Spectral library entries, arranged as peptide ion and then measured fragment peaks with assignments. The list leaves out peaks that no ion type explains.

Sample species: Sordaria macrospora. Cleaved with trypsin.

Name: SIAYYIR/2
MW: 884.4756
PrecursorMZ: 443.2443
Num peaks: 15
86.097 39 Imm-L/I
136.075 7 Imm-Y
173.128 100 a2
175.119 9 y1
201.123 23 b2
207.112 4 internal AY-CO
235.107 3 internal AY
271.176 4 y2-NH3
272.162 3 b3
288.202 2 y2
398.172 4 internal AYY
434.237 3 precursor-H2O^2
451.265 9 y3
614.329 12 y4
685.366 56 y5
Estimated confidence: very strong

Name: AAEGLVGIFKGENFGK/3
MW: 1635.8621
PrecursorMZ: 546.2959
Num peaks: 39
120.081 21 Imm-F
129.103 28 y1-H2O
130.086 6 y1-NH3
143.082 82 b2
143.117 15 internal GL-CO
147.113 12 y1
169.061 3 internal EG-H2O
171.112 14 internal GL
173.092 12 internal AE-CO
185.164 12 internal LV-CO
187.071 20 internal EG
201.087 10 internal AE
204.135 22 y2
213.159 5 internal LV
258.108 8 internal AEG
270.181 13 internal GLV
272.125 3 b3
276.169 10 internal FK
282.144 8 internal EGL-H2O
300.156 29 internal EGL
327.205 10 internal GLVG
351.202 13 y3
463.737 7 y8^2
465.243 8 y4
548.793 25 y10^2
576.271 7 y5-H2O
651.309 63 y6
738.895 5 y14-H2O^2
747.895 10 y14^2
779.404 41 y7
908.451 4 y8-H2O
909.440 9 y8-NH3
926.474 76 y8
1039.563 16 y9
1078.563 4 y10-H2O
1079.544 6 y10-NH3
1096.578 100 y10
1195.647 51 y11
1365.743 35 y13
Estimated confidence: very strong

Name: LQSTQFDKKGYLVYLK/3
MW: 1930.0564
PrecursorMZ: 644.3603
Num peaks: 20
136.076 15 Imm-Y
147.113 64 y1
214.155 15 a2
225.123 71 b2-NH3
230.114 14 internal TQ
242.150 100 b2
260.196 60 y2
329.183 7 b3
423.261 68 y3
522.323 11 y4
635.408 12 y5
742.919 12 y12-NH3^2
845.466 35 y14^2
855.495 80 y7
900.988 28 y15-NH3^2
983.592 43 y8
1111.692 19 y9
1115.587 12 b10-H2O
1226.697 23 y10
1672.919 38 y14-NH3
Estimated confidence: very strong

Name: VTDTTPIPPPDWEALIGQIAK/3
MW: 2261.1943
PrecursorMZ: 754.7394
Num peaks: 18
159.091 25 Imm-W
173.128 12 a2
201.123 15 b2
218.150 30 y2
299.172 18 internal IGQ
310.139 8 internal PPD
331.233 10 y3
407.191 47 internal PPPD
500.234 37 b5-H2O
516.313 100 y5
597.285 15 b6-H2O
629.399 62 y6
710.370 15 b7-H2O
722.312 29 internal PPPDWE
728.378 25 b7
742.482 30 y7
767.912 8 y14^2
813.518 35 y8
Estimated confidence: very strong